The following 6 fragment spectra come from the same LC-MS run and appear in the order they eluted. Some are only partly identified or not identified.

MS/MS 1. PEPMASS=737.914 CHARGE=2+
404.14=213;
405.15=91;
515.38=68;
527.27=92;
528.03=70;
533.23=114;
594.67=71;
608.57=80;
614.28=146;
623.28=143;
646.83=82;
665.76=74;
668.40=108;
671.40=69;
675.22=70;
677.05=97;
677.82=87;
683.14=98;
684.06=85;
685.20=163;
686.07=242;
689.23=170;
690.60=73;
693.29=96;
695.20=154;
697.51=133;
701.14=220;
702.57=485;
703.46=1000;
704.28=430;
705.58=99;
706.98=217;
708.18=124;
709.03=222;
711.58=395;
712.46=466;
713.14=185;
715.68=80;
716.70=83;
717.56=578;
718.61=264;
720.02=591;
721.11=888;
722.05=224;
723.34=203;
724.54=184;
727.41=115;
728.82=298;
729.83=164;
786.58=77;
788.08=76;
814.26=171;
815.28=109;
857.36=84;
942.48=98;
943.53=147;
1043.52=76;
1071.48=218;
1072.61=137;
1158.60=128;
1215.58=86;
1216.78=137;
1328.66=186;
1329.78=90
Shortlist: no confident match

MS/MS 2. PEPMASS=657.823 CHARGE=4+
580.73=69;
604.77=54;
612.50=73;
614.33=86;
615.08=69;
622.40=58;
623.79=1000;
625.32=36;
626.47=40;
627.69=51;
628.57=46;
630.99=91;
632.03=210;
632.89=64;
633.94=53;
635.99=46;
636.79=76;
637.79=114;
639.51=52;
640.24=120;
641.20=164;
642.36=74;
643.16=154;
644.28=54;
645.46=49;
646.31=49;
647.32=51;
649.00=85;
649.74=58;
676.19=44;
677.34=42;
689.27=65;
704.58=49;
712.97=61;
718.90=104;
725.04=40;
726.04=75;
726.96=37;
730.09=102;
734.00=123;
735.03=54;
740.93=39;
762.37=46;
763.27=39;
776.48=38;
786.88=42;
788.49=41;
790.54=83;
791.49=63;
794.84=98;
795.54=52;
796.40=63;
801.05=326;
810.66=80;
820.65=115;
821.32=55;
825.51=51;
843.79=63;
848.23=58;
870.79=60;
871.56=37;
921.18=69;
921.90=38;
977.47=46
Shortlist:
1. VEDMAELTC(+57.02)LNEASVLH(+57.02)NLKER [very weak, 35%]
2. VEDMAELTC(+57.02)LNE(+57.02)ASVLHNLKER [very weak, 20%]
3. VEDMAELTC(+57.02)LNEASVLHNLKE(+57.02)R [very weak, 5%]
4. VEDMAELTC(+57.02)LNEASVLHNLK(+57.02)ER [very weak, 5%]
The doubt is over which residue is modified.
Fragment assignments, assuming the first: 734.00 is y12 2+, 790.54 is y13 2+ +L, 718.90 is y18 3+, 801.05 is y20 3+ +DM, 730.09 is b13-H2O 2+

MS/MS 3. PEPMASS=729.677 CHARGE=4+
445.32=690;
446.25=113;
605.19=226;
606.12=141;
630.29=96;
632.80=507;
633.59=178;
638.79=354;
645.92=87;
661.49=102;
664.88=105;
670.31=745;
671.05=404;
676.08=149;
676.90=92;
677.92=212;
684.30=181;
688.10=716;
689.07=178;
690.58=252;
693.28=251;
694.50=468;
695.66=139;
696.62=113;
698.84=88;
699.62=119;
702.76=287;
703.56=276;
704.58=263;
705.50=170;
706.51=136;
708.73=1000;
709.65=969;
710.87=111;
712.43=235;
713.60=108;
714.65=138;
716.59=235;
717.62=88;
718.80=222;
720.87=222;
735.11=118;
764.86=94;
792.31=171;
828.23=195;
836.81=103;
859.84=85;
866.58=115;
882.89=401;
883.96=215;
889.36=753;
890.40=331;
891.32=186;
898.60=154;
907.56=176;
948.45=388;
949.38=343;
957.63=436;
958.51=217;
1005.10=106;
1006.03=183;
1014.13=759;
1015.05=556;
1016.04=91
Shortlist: no confident match

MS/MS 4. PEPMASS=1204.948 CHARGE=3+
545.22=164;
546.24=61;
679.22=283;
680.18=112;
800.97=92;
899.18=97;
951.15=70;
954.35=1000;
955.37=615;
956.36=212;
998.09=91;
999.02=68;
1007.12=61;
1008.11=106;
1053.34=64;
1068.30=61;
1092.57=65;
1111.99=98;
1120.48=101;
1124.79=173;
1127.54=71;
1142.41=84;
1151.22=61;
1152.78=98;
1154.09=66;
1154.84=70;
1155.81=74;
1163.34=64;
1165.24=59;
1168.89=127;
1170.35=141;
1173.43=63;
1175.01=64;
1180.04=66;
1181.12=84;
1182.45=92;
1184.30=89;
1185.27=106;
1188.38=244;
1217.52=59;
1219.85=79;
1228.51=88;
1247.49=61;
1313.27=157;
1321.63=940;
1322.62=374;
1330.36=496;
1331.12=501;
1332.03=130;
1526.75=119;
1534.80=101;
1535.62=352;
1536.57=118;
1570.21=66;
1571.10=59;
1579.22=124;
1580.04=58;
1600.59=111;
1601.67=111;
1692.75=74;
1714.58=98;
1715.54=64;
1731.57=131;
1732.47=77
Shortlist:
1. RAATAPLLEAVDNLSAFASNPEFSSVPAQISPEGR [weak, 60%]
Fragment assignments: 545.22 is y5, 954.35 is y9, 1053.34 is y10 +V, 1600.59 is y15, 800.97 is y15 2+, 1714.58 is y16 +N, 1007.12 is b20 2+, 1120.48 is b22 2+ +PE, 1330.36 is b26 2+, 1534.80 is b30 2+, 998.09 is b20-H2O 2+, 1228.51 is b24-NH3 2+ or b24-H2O 2+, 1321.63 is b26-NH3 2+ or b26-H2O 2+, 546.24 is y5 iso1, 955.37 is y9 iso1, 1601.67 is y15 iso1, 1715.54 is y16 iso1

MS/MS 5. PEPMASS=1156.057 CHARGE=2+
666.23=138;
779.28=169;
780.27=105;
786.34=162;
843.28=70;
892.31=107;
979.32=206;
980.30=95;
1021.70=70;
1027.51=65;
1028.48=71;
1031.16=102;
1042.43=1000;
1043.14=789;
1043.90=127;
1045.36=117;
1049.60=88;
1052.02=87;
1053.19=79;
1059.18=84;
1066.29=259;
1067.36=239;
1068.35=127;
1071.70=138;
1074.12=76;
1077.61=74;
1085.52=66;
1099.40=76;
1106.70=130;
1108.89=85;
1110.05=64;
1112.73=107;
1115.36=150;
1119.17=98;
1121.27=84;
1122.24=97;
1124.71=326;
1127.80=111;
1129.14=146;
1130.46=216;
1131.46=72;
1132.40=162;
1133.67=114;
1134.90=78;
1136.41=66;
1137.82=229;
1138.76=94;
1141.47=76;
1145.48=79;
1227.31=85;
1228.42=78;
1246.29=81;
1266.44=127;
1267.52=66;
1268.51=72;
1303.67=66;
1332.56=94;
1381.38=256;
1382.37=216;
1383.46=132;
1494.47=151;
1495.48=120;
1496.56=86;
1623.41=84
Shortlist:
1. VC(+57.02)SIDLEIDSLSSLLD(+57.02)DMTK [very weak, 25%]
2. VC(+57.02)SIDLEIDSLSSLLDD(+57.02)MTK [very weak, 25%]
3. VC(+57.02)SIDLEIDSLSSLLDDM(+57.02)TK [very weak, 25%]
The doubt is over which residue is modified.
Fragment assignments, assuming the first: 666.23 is y5, 779.28 is y6 +L, 892.31 is y7 +L, 979.32 is y8 +S, 1066.29 is y9 +S, 1266.44 is y11 +SL, 1381.38 is y12 +D, 1494.47 is y13 +I, 1623.41 is y14 +E, 1106.70 is y19 2+, 1045.36 is b9, 1132.40 is b10 +S, 1332.56 is b12 +LS, 1027.51 is b9-H2O, 1227.31 is b11-H2O, 780.27 is y6 iso1, 980.30 is y8 iso1, 1228.42 is b11-H2O iso1, 1267.52 is y11 iso1, 1382.37 is y12 iso1, 1495.48 is y13 iso1

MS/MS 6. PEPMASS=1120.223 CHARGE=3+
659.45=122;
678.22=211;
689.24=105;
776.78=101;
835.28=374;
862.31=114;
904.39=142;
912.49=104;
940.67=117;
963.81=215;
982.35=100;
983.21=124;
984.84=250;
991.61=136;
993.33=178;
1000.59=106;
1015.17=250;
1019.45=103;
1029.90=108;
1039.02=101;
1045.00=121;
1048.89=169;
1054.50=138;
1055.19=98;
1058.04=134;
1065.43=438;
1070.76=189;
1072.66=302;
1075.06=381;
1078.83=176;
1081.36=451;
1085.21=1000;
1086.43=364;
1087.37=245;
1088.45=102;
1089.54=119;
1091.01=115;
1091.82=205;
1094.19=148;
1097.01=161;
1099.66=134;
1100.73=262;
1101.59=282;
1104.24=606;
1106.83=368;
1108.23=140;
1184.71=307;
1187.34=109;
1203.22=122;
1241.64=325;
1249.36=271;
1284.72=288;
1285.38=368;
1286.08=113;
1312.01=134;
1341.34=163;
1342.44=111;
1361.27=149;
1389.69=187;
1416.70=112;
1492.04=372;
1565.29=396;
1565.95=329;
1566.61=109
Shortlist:
1. (+57.02)-TAFDDAIAELDTLNEDSYKDSTLIMQLLR [very weak, 35%]
Fragment assignments: 659.45 is y11 2+, 963.81 is y16 2+, 1070.76 is y18 2+ +TL, 1184.71 is y20 2+ +LD, 1249.36 is y21 2+ +E, 1492.04 is y26 2+, 1565.29 is y27 2+ +F, 678.22 is b6, 862.31 is b8 +IA, 1104.24 is b10 +EL, 1085.21 is b19 2+, 1284.72 is y22 2+ or b23-H2O 2+, 1341.34 is y23 2+ or b24-H2O 2+

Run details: The protein sample was treated with trypsin for digestion. Frag. method: CID. Expect fragment mass errors of up to 0.5 m/z.